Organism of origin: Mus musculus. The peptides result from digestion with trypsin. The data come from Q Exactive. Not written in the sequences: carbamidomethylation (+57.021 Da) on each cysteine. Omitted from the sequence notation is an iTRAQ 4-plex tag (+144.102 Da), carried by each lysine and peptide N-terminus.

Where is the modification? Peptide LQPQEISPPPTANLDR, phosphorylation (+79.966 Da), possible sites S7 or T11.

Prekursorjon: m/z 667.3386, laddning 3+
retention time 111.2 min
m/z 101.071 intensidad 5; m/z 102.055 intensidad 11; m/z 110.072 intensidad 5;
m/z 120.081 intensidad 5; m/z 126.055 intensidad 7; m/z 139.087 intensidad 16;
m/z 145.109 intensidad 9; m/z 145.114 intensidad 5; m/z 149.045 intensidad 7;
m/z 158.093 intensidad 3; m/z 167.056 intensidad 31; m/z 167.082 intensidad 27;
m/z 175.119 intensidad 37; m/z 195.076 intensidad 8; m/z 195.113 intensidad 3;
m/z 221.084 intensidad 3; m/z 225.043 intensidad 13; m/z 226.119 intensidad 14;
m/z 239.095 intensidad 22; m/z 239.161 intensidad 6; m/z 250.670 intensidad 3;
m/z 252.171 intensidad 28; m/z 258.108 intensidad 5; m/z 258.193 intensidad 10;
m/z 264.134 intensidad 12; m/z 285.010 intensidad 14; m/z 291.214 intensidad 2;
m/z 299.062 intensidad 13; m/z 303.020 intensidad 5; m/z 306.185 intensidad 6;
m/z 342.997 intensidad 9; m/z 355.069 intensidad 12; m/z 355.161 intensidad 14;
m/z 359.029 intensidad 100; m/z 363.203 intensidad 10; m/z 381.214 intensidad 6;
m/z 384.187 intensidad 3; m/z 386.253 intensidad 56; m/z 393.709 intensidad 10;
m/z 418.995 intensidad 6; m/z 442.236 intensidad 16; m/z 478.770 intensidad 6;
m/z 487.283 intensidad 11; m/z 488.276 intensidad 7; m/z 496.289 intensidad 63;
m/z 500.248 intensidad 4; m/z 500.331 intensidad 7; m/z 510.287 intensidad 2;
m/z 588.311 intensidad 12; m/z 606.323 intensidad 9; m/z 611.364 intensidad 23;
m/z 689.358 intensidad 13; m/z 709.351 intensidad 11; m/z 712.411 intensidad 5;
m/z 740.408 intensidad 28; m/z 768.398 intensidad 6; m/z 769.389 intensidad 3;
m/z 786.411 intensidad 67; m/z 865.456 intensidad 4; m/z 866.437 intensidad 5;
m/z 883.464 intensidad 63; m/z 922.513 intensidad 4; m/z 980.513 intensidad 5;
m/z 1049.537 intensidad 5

A fit to y8(2+) at 442.236, y7 at 786.411 and y8 at 883.464 is obtained with S7 and not with T11. The answer is S7, corresponding to LQPQEIS(+79.97)PPPTANLDR.

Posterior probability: 0.99
Interpreted peaks: y1 (175.119); y5 (588.311); y6 (689.358); y7 (786.411); y7(2+) (393.709); y8 (883.464); y8(2+) (442.236); y9 (980.513); b1 (258.193); b2 (386.253); b4 (611.364); b5 (740.408); y1-NH3 (158.093); y4-NH3 (500.248); y7-H2O (768.398); y7-NH3 (769.389); y8-H2O (865.456); y8-NH3 (866.437); y10-H3PO4 (1049.537); b7-H3PO4 (922.513); a5 (712.411); PQE internal (355.161); PTAN internal (384.187); imm. Q (101.071); imm. E (102.055); cleaved tag (145.109)